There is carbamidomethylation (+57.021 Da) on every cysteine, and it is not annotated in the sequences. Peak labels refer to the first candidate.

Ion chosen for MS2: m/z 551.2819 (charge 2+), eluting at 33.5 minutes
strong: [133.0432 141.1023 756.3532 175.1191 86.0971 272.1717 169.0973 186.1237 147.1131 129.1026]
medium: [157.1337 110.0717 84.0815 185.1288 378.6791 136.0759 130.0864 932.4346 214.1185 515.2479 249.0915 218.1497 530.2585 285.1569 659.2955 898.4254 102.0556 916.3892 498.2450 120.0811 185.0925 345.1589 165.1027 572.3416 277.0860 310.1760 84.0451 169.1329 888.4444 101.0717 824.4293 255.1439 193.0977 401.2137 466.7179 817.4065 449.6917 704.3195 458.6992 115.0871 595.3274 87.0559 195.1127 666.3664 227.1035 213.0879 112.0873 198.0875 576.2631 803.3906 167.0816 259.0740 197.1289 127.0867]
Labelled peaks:
y1 +K: 147.11
y2 +A: 218.15
y6: 576.26
y7 +Q: 704.32
y8 +L: 817.41
y9 +A: 888.44
b2 +NV: 214.12
b3 +A: 285.16
y1-H2O: 129.10
y1-NH3: 130.09
a1: 87.06
a2: 186.12
immonium Q-NH3: 84.05
immonium K-NH3: 84.08
immonium L/I: 86.10
immonium Q: 101.07
Leading candidate: NVALQAGDDAK [firm]
PTMs: none
Molecular formula: C45H76N14O18
Mass error: +2.8 ppm
Matched intensity: 26%
Protein's organism: Caenorhabditis elegans
Measured neutral mass: 1100.549 Da

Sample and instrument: Species in the dataset: Caenorhabditis elegans and Homo sapiens. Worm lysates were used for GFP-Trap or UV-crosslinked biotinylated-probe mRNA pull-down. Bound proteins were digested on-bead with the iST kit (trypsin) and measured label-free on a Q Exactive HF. The proteins were cleaved with trypsin. Measured on Q Exactive HF (HCD).